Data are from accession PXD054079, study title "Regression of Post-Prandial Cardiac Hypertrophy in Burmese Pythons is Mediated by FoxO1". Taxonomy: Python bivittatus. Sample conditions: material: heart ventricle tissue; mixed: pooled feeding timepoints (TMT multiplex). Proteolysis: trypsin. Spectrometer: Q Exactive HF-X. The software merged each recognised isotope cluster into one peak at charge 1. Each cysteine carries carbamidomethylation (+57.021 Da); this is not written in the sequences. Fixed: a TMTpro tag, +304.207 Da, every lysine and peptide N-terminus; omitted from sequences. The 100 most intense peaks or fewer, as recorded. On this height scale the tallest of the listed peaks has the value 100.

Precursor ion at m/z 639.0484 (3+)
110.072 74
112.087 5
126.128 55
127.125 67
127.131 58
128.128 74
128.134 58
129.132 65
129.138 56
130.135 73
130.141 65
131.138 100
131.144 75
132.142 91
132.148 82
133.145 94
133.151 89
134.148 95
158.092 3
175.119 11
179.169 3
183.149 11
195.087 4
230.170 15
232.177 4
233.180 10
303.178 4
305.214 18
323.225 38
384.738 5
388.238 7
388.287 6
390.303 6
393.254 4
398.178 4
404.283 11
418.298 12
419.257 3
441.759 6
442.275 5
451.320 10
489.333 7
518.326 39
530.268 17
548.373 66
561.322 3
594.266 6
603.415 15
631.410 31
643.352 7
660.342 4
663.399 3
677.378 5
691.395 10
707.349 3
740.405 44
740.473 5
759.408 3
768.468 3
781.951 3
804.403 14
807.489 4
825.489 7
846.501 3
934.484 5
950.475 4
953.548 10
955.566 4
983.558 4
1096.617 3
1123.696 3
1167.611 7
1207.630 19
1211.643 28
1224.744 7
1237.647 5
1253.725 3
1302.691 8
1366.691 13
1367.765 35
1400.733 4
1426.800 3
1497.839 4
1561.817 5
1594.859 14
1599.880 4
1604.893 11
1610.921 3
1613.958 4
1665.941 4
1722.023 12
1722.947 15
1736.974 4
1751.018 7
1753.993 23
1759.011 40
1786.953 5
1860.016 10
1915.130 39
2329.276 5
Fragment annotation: 451.32 = y1 +K, 548.37 = y2 +P, 663.40 = y3 +D, 1224.74 = y5 +KE, 1426.80 = y7 +SD, 1497.84 = y8 +A, 418.30 = b1 +L, 489.33 = b2 +A, 691.40 = b4 +SD, 1123.70 = b5 +K, 1367.77 = b7 +ED, 390.30 = a1, 1915.13 = precursor, 677.38 = DKE internal, 305.21 = cleaved tag, 126.13 = reporter ion, 127.13 = reporter ion, 127.13 = reporter ion, 128.13 = reporter ion, 128.13 = reporter ion, 129.13 = reporter ion, 129.14 = reporter ion, 130.14 = reporter ion, 130.14 = reporter ion, 131.14 = reporter ion, 131.14 = reporter ion, 132.14 = reporter ion, 132.15 = reporter ion, 133.15 = reporter ion, 133.15 = reporter ion, 134.15 = reporter ion
Match: LASDKEDPK
Estimated confidence: near certain
Also possible: none in contention
Precursor mass error: -0.5 ppm
Intensity explained: 66%
Protein: Podocalyxin (PODXL, A0A9F2N8L7)
Protein's organism: Python bivittatus
Observed mass: 1914.123 Da
Stretches of unproven order: S3-D4